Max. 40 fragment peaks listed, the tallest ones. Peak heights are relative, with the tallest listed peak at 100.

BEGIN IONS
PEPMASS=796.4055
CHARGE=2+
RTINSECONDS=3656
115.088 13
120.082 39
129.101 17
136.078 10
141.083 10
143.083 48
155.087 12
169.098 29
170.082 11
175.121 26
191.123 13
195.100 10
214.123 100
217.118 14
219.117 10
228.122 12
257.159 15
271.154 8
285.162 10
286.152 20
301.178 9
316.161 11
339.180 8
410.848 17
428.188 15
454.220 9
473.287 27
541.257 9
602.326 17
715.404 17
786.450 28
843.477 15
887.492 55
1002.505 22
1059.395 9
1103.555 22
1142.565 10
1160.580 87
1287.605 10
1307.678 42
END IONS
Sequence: AAAAFGTDTALEGLQR
P(correct): 99%
PTMs: none
Elemental formula: C68H110N20O24
Calculated monoisotopic mass: 1590.8002 Da
Mass error: -2.3 ppm
Share of listed intensity explained: 55%
Bonds covered: 11 of 15
Source protein: Alcohol dehydrogenase IV (Cgl3057, Q8NL91)
Protein's organism: Corynebacterium glutamicum
Order taken from the database: G13-Q15
Assigned peaks:
- a2, 115.088
- immonium F, 120.082
- b2, 143.083
- y1, 175.121
- y2-NH3, 286.152
- y4, 473.287
- y5, 602.326
- y6, 715.404
- y7, 786.450
- y8, 887.492
- y9, 1002.505
- y10, 1103.555
- y11-H2O, 1142.565
- y11, 1160.580
- y12, 1307.678

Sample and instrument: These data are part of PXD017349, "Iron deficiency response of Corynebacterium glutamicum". Sample species: Corynebacterium glutamicum ATCC 13032. Cells disrupted by bead beating; soluble proteins digested in solution with trypsin; ultrafiltered through a 10 kDa filter; nanoLC-MS/MS shotgun (DDA) and SWATH-MS on a TripleTOF 6600. Experimental condition: strain: ATCC 13032; genotype: wild type; material: cells; medium: glucose minimal medium; time: late exponential phase; treatment: regular iron; dose: 36 µM iron. Digestion: trypsin. Instrument for these spectra: TripleTOF 6600.